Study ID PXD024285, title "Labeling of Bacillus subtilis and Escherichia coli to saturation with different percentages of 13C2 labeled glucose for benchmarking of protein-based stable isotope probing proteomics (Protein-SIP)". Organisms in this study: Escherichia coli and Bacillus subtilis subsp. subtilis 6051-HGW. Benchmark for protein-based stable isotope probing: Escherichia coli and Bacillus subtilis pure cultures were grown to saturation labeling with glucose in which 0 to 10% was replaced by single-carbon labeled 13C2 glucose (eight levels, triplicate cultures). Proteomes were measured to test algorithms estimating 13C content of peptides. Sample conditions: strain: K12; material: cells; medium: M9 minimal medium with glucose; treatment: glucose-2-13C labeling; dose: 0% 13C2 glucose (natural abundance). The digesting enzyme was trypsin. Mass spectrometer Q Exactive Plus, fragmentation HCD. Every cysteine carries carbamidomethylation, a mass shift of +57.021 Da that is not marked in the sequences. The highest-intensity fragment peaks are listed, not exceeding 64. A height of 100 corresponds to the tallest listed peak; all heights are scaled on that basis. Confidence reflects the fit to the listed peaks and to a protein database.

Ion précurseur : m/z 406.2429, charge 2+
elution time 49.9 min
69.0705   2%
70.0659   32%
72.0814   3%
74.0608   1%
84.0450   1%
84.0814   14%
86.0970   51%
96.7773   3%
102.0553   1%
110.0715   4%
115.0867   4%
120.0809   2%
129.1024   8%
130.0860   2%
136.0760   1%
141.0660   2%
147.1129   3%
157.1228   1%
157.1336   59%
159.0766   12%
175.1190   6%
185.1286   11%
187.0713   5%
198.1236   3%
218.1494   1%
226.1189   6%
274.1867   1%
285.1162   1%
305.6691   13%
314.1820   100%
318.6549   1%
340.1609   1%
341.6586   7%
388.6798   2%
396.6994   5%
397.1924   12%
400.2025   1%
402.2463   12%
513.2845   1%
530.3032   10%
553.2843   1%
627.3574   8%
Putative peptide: AIPNQLR
Certainty: uncertain, 45%
Not ruled out: nothing close
Peak identities: 314.1820 y5^2, 157.1336 a2, 86.0970 L/I immonium, 70.0659 P immonium, 305.6691 y5-NH3^2, 185.1286 b2, 530.3032 y4, 627.3574 y5, 175.1190 y1, 84.0450 Q-NH3 immonium, 340.1609 int PNQ